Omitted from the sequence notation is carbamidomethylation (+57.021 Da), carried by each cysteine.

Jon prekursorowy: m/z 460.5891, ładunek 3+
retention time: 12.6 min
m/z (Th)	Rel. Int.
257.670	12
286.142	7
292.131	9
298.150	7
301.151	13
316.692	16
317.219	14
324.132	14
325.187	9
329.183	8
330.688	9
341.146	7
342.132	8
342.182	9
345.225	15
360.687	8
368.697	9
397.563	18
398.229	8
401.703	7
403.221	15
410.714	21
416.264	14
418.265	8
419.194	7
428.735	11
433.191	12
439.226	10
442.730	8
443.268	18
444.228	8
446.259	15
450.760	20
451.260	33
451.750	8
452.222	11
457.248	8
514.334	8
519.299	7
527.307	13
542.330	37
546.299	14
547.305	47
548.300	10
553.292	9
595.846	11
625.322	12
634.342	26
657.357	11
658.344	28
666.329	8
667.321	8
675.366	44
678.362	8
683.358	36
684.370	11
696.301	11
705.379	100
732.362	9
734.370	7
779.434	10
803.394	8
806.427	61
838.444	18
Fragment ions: y3 +VAK (317.219); y4 +E (446.259); y5 +T (547.305); y6 +Q (675.366); y7 +Y (838.444); b4 (443.268); b5 +V (542.330); y6-H2O (657.357); y6-NH3 (658.344); y6-H2O^2 (329.183); y7-H2O^2 (410.714); y11-NH3^2 (625.322); a5 (514.334); SNV internal (301.151)
Best candidate: LKSNVYQTEVAK - 99%
Monoisotopic mass: 1378.7456 Da
Matched intensity: 29%
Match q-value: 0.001
Protein: N-acetylmuramoyl-L-alanine amidase (MXAN_3886, Q1D5K7)
Protein's organism: Myxococcus xanthus
Residues whose order the peaks leave open: L1-N4, V10-K12

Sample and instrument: Organism of origin: Myxococcus xanthus DK 1622. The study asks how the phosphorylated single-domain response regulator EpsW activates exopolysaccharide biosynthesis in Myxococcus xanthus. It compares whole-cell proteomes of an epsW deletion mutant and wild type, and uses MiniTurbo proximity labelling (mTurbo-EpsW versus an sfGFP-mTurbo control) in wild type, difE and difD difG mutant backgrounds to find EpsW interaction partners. Experimental condition: strain: DK1622 background; material: cells. Peptides were produced with trypsin as the protease. Precursors were fragmented using HCD; instrument: Orbitrap Exploris 480.